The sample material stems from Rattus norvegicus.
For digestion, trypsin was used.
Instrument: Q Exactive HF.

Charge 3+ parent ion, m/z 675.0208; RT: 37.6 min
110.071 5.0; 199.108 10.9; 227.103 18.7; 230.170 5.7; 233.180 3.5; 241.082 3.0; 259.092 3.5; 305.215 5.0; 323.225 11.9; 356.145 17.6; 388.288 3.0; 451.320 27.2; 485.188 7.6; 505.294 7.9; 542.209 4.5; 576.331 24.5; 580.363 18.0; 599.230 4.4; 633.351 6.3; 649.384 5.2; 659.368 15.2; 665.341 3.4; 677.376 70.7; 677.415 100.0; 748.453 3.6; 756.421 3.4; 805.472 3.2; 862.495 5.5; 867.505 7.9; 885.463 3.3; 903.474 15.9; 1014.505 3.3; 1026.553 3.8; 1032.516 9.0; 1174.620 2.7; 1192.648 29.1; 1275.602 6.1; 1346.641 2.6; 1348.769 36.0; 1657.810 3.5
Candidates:
1) (tmtpro)-EAATPEEEGGAPEK(tmtpro) (99%)
PTMs: a TMTpro tag on the N-terminus and a TMTpro tag on K14; Error: +0.2 ppm; Matched intensity: 77%; Backbone bonds with an ion: 11 of 13; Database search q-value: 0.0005; Protein's organism: Rattus norvegicus; Neutral mass: 2022.041 Da; Residues the ladder does not order: E1-A2, P5-E6
Ion assignments: 199.108 = internal TP; 227.103 = internal PE; 241.082 = internal EE-H2O; 259.092 = internal EE; 305.215 = tag ion; 356.145 = internal PEE; 451.320 = y(1); 485.188 = internal PEEE; 505.294 = b(2); 542.209 = internal PEEEG; 576.331 = b(3); 580.363 = y(2); 599.230 = internal PEEEGG; 649.384 = a(4); 659.368 = b(4)-H2O; 677.376 = b(4); 677.415 = y(3); 748.453 = y(4); 756.421 = b(5)-H2O; 805.472 = y(5); 862.495 = y(6); 885.463 = b(6)-H2O; 903.474 = b(6); 1014.505 = b(7)-H2O; 1032.516 = b(7); 1275.602 = b(10); 1346.641 = b(11)